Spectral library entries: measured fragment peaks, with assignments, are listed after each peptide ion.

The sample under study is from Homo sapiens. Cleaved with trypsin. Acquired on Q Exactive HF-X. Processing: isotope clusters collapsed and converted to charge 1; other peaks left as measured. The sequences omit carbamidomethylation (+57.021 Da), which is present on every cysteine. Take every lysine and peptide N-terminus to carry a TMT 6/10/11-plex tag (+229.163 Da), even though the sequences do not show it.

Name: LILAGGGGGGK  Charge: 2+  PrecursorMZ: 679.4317
110.072: 18
120.081: 7
136.076: 6
143.118: 4
173.150: 7
175.120: 6
176.160: 4
183.077: 5
186.154: 5
188.160: 4
212.104: 4
229.168: 4
230.171: 100 cleaved tag
248.182: 4
258.109: 4
315.260: 24 a1
325.188: 4
343.255: 62 b1
376.277: 14 y1
428.345: 8 a2
433.298: 4 y2
456.340: 40 b2
477.325: 4
490.320: 5 y3
547.342: 5 y4
569.424: 22 b3
588.357: 6
604.363: 5 y5
640.462: 10 b4
661.386: 8 y6
697.483: 3 b5
718.407: 25 y7
789.444: 23 y8
881.495: 4
902.529: 18 y9
1015.614: 11 y10
1158.717: 6
1199.733: 10
1202.742: 21
1357.862: 48 prec
Confidence: 99%

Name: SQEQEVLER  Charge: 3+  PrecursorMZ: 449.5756
101.071: 18 immonium Q
102.055: 42 immonium E
110.072: 13
116.071: 11
136.076: 8
158.093: 16 y1-NH3
173.150: 10
175.119: 88 y1
230.171: 100 cleaved tag
240.099: 10
241.083: 19
243.135: 8 internal-LE
246.157: 18
269.125: 12
287.136: 12 y2-NH3
299.192: 10
300.167: 9
304.162: 29 y2
317.203: 43 b1
334.230: 24
376.277: 14
398.227: 10
406.266: 11
417.247: 55 y3
417.267: 15 a2
417.738: 59
445.262: 73 b2
473.330: 14
511.273: 14
516.316: 44 y4
539.268: 10
546.310: 21 a3
574.305: 40 b3
589.320: 14
591.332: 11
645.358: 32 y5
702.364: 14 b4
756.391: 9 y6-NH3
831.407: 9 b5
1282.846: 17
Confidence: 99%

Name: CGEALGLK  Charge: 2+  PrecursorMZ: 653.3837
110.071: 2
173.150: 3
175.119: 4
175.157: 1
176.160: 2
186.153: 2
188.160: 3
229.167: 1
230.171: 39 cleaved tag
248.181: 2
271.174: 1
362.207: 8 a1
376.277: 16 y1
390.202: 10 b1
447.223: 3 b2
489.361: 4 y2
546.383: 16 y3
548.271: 5 a3
576.266: 16 b3
619.309: 3 a4
647.304: 16 b4
659.467: 7 y4
730.504: 7 y5
732.393: 3 a5
760.388: 11 b5
817.410: 10 b6
859.547: 1 y6
902.499: 3 a7
916.569: 7 y7
930.494: 6 b7
948.505: 3
1076.600: 5
1130.619: 2
1133.626: 2
1147.635: 18
1150.644: 33
1214.753: 1
1287.751: 2
1305.764: 100 prec
Confidence: 99%

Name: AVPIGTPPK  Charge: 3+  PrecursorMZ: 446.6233
102.055: 2
110.071: 10
113.071: 3
120.081: 3
136.076: 3
170.121: 2
173.150: 2
174.055: 4
175.119: 3
183.150: 4
210.124: 12
230.171: 38 cleaved tag
237.168: 16 y2++
238.119: 3
248.181: 3
249.169: 7
273.213: 8 a1
301.208: 35 b1
359.214: 4
361.026: 3
367.230: 6
372.282: 16 a2
376.277: 43 y1
384.257: 5
400.277: 100 b2
473.330: 86 y2
491.304: 8
497.329: 7 b3
522.277: 4
539.304: 3
570.383: 42 y3
582.419: 7 a4
585.300: 9
604.389: 3
610.414: 13 b4
650.336: 6
667.436: 14 b5
740.488: 2
750.473: 3 b6-H2O
819.531: 4
Confidence: 99%